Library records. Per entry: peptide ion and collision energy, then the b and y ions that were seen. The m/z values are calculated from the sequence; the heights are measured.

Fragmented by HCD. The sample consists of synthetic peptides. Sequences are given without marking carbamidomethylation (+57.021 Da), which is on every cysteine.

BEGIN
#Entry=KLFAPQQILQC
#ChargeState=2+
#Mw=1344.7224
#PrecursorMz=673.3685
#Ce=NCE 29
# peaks
179.0485 : 0.87 y1
307.1071 : 0.63 y2
343.2052 : 0.05 b6^2
389.2547 : 0.13 b3
407.2345 : 0.22 b7^2
420.1911 : 0.30 y3
460.2918 : 0.57 b4
463.7766 : 0.13 b8^2
520.3186 : 0.04 b9^2
661.3338 : 0.05 y5
685.4032 : 0.18 b6
813.4617 : 0.46 b7
886.4451 : 0.34 y7
926.5458 : 0.91 b8
957.4822 : 0.10 y8
1039.6299 : 1.00 b9
1167.6885 : 0.41 b10
END

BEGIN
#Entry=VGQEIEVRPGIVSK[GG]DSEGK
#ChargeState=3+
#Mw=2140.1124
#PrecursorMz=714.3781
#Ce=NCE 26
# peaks
147.1128 : 0.03 y1
157.0972 : 0.08 b2
204.1343 : 0.07 y2
285.1557 : 0.30 b3
414.1983 : 0.21 b4
420.2089 : 0.06 y4
432.7065 : 0.04 y7^2
527.2824 : 0.08 b5
535.2358 : 0.03 y5
589.8300 : 0.04 b11^2
615.8199 : 0.06 y11^2
693.8704 : 0.18 y12^2
743.4046 : 0.37 y13^2
777.3737 : 0.03 y6
807.9259 : 0.92 y14^2
864.4680 : 0.88 y15^2
911.4945 : 0.04 b8
928.9893 : 1.00 y16^2
963.4742 : 0.06 y8
993.0186 : 0.16 y17^2
1021.5293 : 0.63 y18^2
1230.6324 : 0.05 y11
END

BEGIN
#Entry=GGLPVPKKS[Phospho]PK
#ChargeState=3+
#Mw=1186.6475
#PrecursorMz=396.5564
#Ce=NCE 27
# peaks
115.0502 : 0.06 b2
147.1128 : 0.07 y1
228.1343 : 0.07 b3
244.1656 : 0.16 y2
325.1870 : 0.01 b4
382.7069 : 0.60 y6^2
411.1639 : 0.03 y3
432.2411 : 0.05 y7^2
480.7675 : 0.71 y8^2
537.3096 : 0.15 y9^2
539.2589 : 0.05 y4
565.8203 : 0.04 y10^2
764.4066 : 1.00 y6
863.4750 : 0.02 y7
960.5278 : 0.02 y8
END

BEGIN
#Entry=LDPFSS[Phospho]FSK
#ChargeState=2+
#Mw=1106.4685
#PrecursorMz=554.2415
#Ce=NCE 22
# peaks
147.1128 : 0.01 y1
229.1183 : 0.18 b2
440.1860 : 1.00 y7^2
497.6995 : 0.04 y8^2
635.2437 : 0.02 y5
879.3648 : 0.28 y7
994.3918 : 0.02 y8
END

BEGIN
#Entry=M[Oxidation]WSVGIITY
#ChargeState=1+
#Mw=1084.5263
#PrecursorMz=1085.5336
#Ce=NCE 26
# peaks
283.1288 : 0.07 y2
334.1220 : 0.64 b2
396.2129 : 0.08 y3
421.1540 : 0.22 b3
509.2970 : 0.02 y4
520.2224 : 0.19 b4
566.3184 : 0.05 y5
577.2439 : 0.44 b5
665.3868 : 0.18 y6
690.3279 : 1.00 b6
752.4189 : 0.14 y7
803.4120 : 0.64 b7
904.4597 : 0.26 b8
938.4982 : 0.01 y8
END

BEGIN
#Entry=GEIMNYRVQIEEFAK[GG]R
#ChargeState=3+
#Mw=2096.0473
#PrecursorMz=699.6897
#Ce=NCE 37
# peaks
175.1190 : 0.40 y1
187.0713 : 0.38 b2
300.1554 : 0.17 b3
417.2568 : 0.09 y2
488.2939 : 0.14 y3
635.3624 : 0.28 y4
695.3835 : 0.08 y10^2
764.4050 : 0.28 y5
776.9152 : 0.25 y11^2
833.9366 : 0.57 y12^2
893.4476 : 0.29 y6
899.4568 : 1.00 y13^2
955.9989 : 0.26 y14^2
1006.5316 : 0.14 y7
1091.5303 : 0.07 b9
1134.5902 : 0.13 y8
1233.6586 : 0.09 y9
END

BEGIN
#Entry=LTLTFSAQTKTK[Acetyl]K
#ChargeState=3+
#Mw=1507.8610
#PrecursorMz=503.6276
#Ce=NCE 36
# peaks
147.1128 : 0.38 y1
215.1390 : 0.66 b2
317.2183 : 0.15 y2
423.7558 : 0.06 y7^2
467.2718 : 0.31 y8^2
540.8060 : 0.35 y9^2
546.3610 : 0.15 y4
591.3299 : 0.32 y10^2
647.4086 : 0.37 y5
647.8719 : 0.06 y11^2
775.4672 : 0.32 y6
846.5043 : 0.40 y7
933.5364 : 1.00 y8
1080.6047 : 0.47 y9
1181.6525 : 0.25 y10
END

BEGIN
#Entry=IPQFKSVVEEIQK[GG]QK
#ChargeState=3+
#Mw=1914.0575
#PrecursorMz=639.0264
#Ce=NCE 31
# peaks
147.1128 : 0.30 y1
211.1441 : 0.15 b2
275.1714 : 0.12 y2
339.2027 : 0.05 b3
379.7296 : 0.45 y5^2
400.7369 : 0.05 b7^2
444.2509 : 0.14 y6^2
450.2711 : 0.05 b8^2
486.2711 : 0.05 b4
508.7722 : 0.14 y7^2
514.7924 : 0.06 b9^2
517.3093 : 0.58 y3
558.3064 : 0.09 y8^2
579.3137 : 0.32 b10^2
614.3661 : 0.06 b5
645.3679 : 0.92 y4
701.3981 : 0.30 b6
715.4041 : 0.14 y11^2
758.4519 : 0.59 y5
788.9383 : 0.30 y12^2
800.4665 : 0.14 b7
852.9676 : 0.27 y13^2
887.4945 : 0.52 y6
899.5349 : 0.11 b8
901.4940 : 1.00 y14^2
1016.5371 : 0.52 y7
1028.5775 : 0.09 b9
1115.6055 : 0.14 y8
1157.6201 : 0.23 b10
1270.7042 : 0.05 b11
1301.7059 : 0.11 y10
END

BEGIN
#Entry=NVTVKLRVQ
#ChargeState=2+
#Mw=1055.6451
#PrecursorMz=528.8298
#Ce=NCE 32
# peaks
147.0764 : 0.13 y1
214.1186 : 0.32 b2
246.1448 : 0.03 y2
315.1663 : 0.12 b3
322.2161 : 0.07 y5^2
371.7503 : 0.04 y6^2
402.2459 : 0.12 y3
406.2610 : 0.05 b7^2
422.2742 : 0.43 y7^2
471.8084 : 0.12 y8^2
515.3300 : 0.28 y4
643.4250 : 0.56 y5
742.4934 : 0.42 y6
843.5411 : 1.00 y7
END

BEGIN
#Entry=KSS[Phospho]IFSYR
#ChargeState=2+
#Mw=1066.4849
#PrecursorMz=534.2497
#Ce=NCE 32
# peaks
175.1190 : 0.28 y1
216.1343 : 0.26 b2
286.6450 : 0.03 y4^2
338.1823 : 0.11 y2
383.1326 : 0.03 b3
425.2143 : 0.30 y3
572.2827 : 0.85 y4
685.3668 : 1.00 y5
852.3652 : 0.12 y6
939.3972 : 0.08 y7
END